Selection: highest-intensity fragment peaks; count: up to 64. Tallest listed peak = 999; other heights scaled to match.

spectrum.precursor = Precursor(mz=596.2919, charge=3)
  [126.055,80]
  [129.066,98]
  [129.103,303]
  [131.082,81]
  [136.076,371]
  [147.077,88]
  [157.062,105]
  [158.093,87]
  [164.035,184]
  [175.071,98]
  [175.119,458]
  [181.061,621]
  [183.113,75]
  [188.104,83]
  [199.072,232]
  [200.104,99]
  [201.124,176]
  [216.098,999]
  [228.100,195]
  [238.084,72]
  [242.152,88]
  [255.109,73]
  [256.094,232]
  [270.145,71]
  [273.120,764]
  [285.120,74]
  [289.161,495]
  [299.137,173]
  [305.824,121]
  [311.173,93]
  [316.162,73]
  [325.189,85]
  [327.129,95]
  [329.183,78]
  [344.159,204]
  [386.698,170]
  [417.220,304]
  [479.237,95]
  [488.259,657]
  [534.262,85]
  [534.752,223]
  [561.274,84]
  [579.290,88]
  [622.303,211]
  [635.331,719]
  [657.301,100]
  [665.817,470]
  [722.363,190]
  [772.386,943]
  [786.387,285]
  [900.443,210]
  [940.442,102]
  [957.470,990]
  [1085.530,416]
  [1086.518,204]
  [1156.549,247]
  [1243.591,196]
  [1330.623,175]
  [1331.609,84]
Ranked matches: {"SQGALSSAQGQHFAQGGR": "99%"}
Mods: none | Calculated mass: 1785.8507 Da | Precursor error: +1.8 ppm | Explained intensity: 79% | From protein: Uncharacterized protein (BN1205_024640, V4ZPQ9) | Taxon: Toxoplasma gondii
Fragment annotation: 175.119: y1, 289.161: y3, 417.220: y4, 488.259: y5, 635.331: y6, 772.386: y7, 386.698: y7^2, 900.443: y8, 957.470: y9, 479.237: y9^2, 1085.530: y10, 1156.549: y11, 1243.591: y12, 622.303: y12^2, 1330.623: y13, 665.817: y13^2, 722.363: y14^2, 786.387: y16^2, 216.098: b2, 273.120: b3, 344.159: b4, 158.093: y1-NH3, 940.442: y9-NH3, 534.752: y10-NH3^2, 657.301: y13-NH3^2, 199.072: b2-NH3, 255.109: b3-H2O, 256.094: b3-NH3, 327.129: b4-NH3, 188.104: a2, 316.162: a4, 129.066: internal-GA, 147.077: internal-SS-CO, 157.062: internal-SS-H2O, 175.071: internal-SS, 183.113: internal-LS-H2O, 200.104: internal-AQ, 201.124: internal-LS, 242.152: internal-GAL, 329.183: internal-GALS

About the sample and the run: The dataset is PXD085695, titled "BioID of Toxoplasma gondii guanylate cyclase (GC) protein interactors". The sample material stems from Toxoplasma gondii RH. Experimental condition: strain: RH; material: tachyzoites (purified from human foreskin fibroblasts); treatment: biotin 160 µM; time: 18 h; medium: D10 medium on human foreskin fibroblasts; extract: streptavidin pull-down of biotinylated proteins, on-bead trypsin digest. Digestion of the proteins employed trypsin. Acquisition instrument: Q Exactive.